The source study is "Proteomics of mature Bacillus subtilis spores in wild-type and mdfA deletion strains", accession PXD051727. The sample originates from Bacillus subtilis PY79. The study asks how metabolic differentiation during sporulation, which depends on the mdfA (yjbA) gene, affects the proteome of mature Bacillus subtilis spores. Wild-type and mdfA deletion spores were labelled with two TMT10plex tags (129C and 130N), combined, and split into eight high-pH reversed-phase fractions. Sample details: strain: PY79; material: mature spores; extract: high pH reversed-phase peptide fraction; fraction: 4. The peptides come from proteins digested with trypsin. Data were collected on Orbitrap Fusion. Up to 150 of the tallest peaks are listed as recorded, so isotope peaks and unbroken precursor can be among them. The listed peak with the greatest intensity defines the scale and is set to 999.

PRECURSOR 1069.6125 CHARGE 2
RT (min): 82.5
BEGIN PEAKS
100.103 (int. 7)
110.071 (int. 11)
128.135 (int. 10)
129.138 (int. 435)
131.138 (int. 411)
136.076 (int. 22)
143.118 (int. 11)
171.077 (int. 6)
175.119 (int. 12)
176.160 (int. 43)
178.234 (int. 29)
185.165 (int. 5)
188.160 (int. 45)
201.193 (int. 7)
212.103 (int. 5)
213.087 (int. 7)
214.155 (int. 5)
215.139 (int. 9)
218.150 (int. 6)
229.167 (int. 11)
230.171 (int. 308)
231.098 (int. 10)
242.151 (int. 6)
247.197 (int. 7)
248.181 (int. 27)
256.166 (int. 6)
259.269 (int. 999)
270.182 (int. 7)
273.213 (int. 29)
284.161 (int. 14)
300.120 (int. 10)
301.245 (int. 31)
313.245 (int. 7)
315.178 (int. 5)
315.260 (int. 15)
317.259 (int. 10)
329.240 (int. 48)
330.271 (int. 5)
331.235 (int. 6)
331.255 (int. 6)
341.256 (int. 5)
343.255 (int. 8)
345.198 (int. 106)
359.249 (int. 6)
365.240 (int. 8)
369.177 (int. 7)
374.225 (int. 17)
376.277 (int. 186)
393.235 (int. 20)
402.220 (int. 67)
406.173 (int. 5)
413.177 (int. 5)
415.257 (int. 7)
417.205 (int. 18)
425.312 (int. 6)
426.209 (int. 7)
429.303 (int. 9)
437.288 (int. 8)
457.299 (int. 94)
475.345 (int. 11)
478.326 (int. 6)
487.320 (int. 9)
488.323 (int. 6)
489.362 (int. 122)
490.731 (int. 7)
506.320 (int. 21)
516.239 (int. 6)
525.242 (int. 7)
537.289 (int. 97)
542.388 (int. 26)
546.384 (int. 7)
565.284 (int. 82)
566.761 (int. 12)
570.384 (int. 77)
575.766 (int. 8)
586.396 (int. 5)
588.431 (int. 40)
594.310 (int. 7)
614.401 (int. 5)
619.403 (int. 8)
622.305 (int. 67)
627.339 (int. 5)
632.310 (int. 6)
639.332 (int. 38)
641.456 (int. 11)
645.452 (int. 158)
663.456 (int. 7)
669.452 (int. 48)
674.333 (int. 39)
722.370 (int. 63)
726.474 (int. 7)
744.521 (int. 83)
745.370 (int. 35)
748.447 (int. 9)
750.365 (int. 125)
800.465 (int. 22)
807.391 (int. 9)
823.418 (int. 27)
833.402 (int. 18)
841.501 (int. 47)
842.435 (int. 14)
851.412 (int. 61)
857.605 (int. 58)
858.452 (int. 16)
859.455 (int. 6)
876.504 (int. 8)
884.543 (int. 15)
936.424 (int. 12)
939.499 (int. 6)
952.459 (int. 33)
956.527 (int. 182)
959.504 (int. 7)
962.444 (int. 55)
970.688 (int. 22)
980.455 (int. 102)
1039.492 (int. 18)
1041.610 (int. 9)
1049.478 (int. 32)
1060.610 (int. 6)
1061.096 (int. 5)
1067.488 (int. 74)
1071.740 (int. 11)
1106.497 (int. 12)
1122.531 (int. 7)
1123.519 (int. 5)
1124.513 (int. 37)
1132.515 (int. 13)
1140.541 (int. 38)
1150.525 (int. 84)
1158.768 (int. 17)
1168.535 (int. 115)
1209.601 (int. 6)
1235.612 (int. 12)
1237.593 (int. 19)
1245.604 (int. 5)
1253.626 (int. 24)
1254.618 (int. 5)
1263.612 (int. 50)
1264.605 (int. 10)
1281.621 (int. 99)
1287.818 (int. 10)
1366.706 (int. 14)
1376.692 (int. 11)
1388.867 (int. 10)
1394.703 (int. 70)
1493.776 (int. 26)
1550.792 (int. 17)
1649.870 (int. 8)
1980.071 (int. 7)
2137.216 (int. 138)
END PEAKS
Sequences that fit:
#1 (tmt)-DGYGQTESTLLVGVLK(tmt) (99%)
Modifications: a TMT 6/10/11-plex tag on the N-terminus and a TMT 6/10/11-plex tag on K16 | Mass error: +3.2 ppm | Matched intensity: 57% | Bonds covered: 15 of 15 | Source protein: Uncharacterized acyl--CoA ligase YtcI (ytcI, C0SPB0) | Position in protein: 317-332 | Taxon: Bacillus subtilis | Measured neutral mass: 2137.210 Da
Marked peaks: 128.135: reporter, 129.138: reporter, 131.138: reporter, 136.076: imm. Y, 213.087: int(TE-H2O), 215.139: int(TL), 230.171: tag ion, 231.098: int(TE), 256.166: int(VGV), 270.182: int(LVG), 345.198: b_1+, 359.249: y_1-NH3+, 374.225: a_2+, 376.277: y_1+, 402.220: b_2+, 406.173: int(GYGQ), 415.257: int(STLL), 489.362: y_2+, 537.289: a_3+, 565.284: b_3+, 588.431: y_3+, 594.310: a_4+, 622.305: b_4+, 645.452: y_4+, 722.370: a_5+, 744.521: y_5+, 750.365: b_5+, 823.418: a_6+, 833.402: b_6-H2O+, 851.412: b_6+, 857.605: y_6+, 952.459: a_7+, 962.444: b_7-H2O+, 970.688: y_7+, 980.455: b_7+, 1039.492: a_8+, 1049.478: b_8-H2O+, 1060.610: precursor-H2O++, 1061.096: precursor-NH3++, 1067.488: b_8+, 1071.740: y_8+, 1140.541: a_9+, 1150.525: b_9-H2O+, 1158.768: y_9+, 1168.535: b_9+, 1253.626: a_10+, 1263.612: b_10-H2O+, 1264.605: b_10-H2O+ isotope, 1281.621: b_10+, 1287.818: y_10+, 1366.706: a_11+, 1376.692: b_11-H2O+, 1388.867: y_11+, 1394.703: b_11+, 1493.776: b_12+, 1550.792: b_13+, 1649.870: b_14+
Likely co-fragmented peptide: (tmt)-YLIEQYGGADGELAAALR (2+, m/z 1070.07): 175.119: y_1+, 506.320: b_2+, 614.401: y_6+, 619.403: b_3+, 748.447: b_4+, 800.465: y_8+, 876.504: b_5+